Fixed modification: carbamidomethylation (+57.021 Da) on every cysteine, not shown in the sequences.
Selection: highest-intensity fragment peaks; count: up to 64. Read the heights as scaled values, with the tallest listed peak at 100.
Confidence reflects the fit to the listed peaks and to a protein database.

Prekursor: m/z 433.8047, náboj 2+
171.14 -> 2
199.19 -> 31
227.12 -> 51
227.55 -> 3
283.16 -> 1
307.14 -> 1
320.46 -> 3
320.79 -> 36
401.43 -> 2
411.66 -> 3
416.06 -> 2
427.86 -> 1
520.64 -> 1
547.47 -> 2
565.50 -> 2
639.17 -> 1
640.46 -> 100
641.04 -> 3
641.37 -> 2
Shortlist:
  LLPILLGK: 60%
  another sequence or form: 40%
Labelled peaks:
199.19	a2
227.12	b2
320.79	y6++
640.46	y6

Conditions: Organism(s): Prymnesium parvum. Digestion of the proteins employed trypsin. Mass spectrometer: Orbitrap Fusion. Fragmentation method: CID. Expect fragment mass errors of up to 0.5 m/z.